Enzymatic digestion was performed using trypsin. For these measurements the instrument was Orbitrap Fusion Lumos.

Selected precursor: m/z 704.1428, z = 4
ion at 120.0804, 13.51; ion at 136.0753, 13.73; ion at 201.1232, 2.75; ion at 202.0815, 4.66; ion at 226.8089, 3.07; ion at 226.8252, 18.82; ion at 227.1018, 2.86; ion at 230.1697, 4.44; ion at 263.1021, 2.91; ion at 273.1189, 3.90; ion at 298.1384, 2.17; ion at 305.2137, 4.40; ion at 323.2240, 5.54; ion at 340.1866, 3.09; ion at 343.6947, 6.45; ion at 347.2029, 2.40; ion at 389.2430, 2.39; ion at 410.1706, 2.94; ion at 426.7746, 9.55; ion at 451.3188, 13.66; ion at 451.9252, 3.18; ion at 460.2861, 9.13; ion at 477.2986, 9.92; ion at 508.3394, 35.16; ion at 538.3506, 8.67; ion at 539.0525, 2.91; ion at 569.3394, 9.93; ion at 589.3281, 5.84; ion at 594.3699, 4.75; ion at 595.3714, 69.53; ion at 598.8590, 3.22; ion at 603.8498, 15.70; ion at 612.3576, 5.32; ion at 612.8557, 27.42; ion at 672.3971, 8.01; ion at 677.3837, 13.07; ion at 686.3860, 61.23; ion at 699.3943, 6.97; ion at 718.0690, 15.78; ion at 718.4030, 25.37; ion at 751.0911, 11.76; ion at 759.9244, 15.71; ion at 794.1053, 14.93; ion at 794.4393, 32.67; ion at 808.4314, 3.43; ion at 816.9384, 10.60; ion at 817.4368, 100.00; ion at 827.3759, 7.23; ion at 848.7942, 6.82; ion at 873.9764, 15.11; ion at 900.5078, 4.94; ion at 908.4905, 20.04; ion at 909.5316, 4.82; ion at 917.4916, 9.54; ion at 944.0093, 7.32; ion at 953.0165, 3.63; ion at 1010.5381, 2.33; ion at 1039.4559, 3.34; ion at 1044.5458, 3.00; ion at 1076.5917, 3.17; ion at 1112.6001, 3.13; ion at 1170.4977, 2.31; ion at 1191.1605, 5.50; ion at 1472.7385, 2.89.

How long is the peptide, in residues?
It has 18 residues.

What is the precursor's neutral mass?
2812.542 Da, obtained as 4 × (m/z − 1.00728).

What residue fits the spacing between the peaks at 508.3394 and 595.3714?
It works out to 87.0320, which fits serine (S) (residue mass 87.0320).

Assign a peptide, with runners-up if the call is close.
[TMTpro]-K[TMTpro]DTPSSFFDLSANSLSGK[TMTpro], confident

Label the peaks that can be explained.
120.0804 Imm-F, 201.1232 int(LS), 202.0815 int(NS), 263.1021 int(FD), 273.1189 int(SAN), 305.2137 cleaved tag, 389.2430 y5-H2O++, 410.1706 int(FFD), 426.7746 b2++, 451.3188 y1+, 477.2986 b3++, 508.3394 y2+, 569.3394 b5++, 595.3714 y3+, 603.8498 b6-H2O++, 612.8557 b6++, 677.3837 b7-H2O++, 686.3860 b7++, 759.9244 b8++, 808.4314 b9-H2O++, 817.4368 b9++, 873.9764 b10++, 908.4905 b11-H2O++, 909.5316 y6+, 917.4916 b11++, 944.0093 b12-H2O++, 953.0165 b12++, 1044.5458 b14-H2O++

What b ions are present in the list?
b2, b3, b5, b6, b7, b8, b9, b10, b11 and b12.